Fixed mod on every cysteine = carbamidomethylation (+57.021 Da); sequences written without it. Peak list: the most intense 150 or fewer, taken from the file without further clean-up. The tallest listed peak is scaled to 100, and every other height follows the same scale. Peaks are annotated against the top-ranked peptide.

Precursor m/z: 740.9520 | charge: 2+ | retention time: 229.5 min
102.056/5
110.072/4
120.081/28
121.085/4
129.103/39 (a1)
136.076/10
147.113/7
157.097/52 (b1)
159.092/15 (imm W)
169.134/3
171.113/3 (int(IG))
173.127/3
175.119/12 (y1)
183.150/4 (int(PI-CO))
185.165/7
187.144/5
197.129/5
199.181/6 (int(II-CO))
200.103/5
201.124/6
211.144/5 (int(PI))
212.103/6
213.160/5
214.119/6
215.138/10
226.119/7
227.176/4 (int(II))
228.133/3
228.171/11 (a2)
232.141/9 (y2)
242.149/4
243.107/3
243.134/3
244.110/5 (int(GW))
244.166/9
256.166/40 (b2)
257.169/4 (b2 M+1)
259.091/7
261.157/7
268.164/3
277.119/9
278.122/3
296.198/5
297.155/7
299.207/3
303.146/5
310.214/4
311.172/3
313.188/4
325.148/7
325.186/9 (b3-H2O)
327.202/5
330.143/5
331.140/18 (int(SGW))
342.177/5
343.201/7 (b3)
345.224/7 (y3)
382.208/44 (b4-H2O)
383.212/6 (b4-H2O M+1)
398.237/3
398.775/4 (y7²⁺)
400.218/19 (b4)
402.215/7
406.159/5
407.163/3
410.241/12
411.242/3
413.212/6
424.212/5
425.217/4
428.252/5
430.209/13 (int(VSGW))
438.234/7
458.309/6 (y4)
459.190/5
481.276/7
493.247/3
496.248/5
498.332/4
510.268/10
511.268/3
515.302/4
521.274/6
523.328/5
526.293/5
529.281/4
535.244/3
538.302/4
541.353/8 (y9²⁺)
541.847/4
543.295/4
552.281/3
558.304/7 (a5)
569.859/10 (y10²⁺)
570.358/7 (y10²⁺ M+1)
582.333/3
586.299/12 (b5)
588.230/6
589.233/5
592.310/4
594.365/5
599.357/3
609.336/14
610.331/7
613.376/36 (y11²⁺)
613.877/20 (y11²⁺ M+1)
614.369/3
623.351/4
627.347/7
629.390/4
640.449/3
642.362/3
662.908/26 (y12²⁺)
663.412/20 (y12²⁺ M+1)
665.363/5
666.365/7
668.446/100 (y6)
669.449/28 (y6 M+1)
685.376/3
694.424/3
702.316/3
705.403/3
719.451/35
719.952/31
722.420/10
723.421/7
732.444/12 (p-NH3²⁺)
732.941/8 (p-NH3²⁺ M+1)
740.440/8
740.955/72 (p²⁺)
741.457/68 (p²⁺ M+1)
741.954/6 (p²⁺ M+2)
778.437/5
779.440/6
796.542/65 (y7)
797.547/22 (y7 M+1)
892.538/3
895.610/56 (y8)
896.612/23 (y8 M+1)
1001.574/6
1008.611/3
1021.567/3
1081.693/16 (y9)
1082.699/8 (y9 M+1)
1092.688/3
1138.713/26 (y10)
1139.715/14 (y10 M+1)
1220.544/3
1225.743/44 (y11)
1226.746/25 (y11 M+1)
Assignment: (+43.01)-LVSGWVKPIIIGR
How sure: 0.99
Modified residues: carbamylation on the N-terminus
Chemical formula: C70H117N19O16
Calculated monoisotopic mass: 1479.8926 Da
Precursor mass error: -2.1 ppm
Bonds covered: 11 of 12
Source protein: Isocitrate dehydrogenase [NADP] cytoplasmic (IDH1, O75874)
Protein positions: 120-132

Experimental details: Sample: Homo sapiens. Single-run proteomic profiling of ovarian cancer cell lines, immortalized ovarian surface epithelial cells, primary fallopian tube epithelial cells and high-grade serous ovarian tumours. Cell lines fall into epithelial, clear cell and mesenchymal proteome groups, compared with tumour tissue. Sample details: material: high-grade serous ovarian tumour tissue; clinical group: high-grade serous ovarian cancer. The protein sample was treated with trypsin for digestion. The fragmentation method was HCD.